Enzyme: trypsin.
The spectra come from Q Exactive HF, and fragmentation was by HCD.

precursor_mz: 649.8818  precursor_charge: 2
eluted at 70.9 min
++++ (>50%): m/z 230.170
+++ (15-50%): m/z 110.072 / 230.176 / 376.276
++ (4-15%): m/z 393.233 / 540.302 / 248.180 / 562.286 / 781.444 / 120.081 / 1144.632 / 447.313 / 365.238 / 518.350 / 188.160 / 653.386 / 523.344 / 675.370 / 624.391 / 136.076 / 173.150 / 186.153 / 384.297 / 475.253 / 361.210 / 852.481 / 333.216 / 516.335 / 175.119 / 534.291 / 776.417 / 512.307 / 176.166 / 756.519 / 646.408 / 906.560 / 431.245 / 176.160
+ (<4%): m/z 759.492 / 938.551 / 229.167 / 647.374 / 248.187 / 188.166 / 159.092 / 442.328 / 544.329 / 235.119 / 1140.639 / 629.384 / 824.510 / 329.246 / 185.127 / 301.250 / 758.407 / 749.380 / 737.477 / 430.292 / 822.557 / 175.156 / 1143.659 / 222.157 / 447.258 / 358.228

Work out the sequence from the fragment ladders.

Precursor neutral mass is 1297.749 Da (m/z 649.8818, charge state 2+).

The y series goes from the C-terminus, and its starting value is water plus a proton (19.018):
y1 376.276: +357.258 = K(+229.16)
y2 523.344: +147.068 = F
y3 624.391: +101.047 = T
y4 737.477: +113.086 = L/I
y5 824.510: +87.033 = S
y6 938.551: +114.041 = N
Gap between the last y ion and the whole peptide (MH+): 360.21 = M with the terminal +229.16

Beginning at a proton (1.007), read the b ions from the N-terminus:
b1 361.210: +360.203 = M with the terminal +229.16
b2 475.253: +114.043 = N
b3 562.286: +87.033 = S
b4 675.370: +113.084 = L/I
b5 776.417: +101.047 = T
From the final b ion to the whole peptide (MH+ minus water): 504.33 = perhaps F + K(+229.16) (order unknown)

Peptide matched to the spectrum: (tmt)-MNSLTFK(tmt), computed mass 1297.747 Da. Telling L from I takes more than these masses.

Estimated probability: 99%
Peak identities: [(120.081, "imm F"), (230.170, "tag ion"), (333.216, "a(1)"), (361.210, "b(1)"), (376.276, "y(1)"), (447.258, "a(2)"), (475.253, "b(2)"), (523.344, "y(2)"), (534.291, "a(3)"), (562.286, "b(3)"), (624.391, "y(3)"), (647.374, "a(4)"), (675.370, "b(4)"), (737.477, "y(4)"), (758.407, "b(5)-18"), (776.417, "b(5)"), (824.510, "y(5)"), (938.551, "y(6)")]
Probable second peptide in the scan: (tmt)-YFLQAAK(tmt)/2 at m/z 649.90, with y(2) 447.313, y(3) 518.350, b(2) 540.302, y(4) 646.408, b(3) 653.386, y(5) 759.492, b(4) 781.444, b(5) 852.481, y(6) 906.560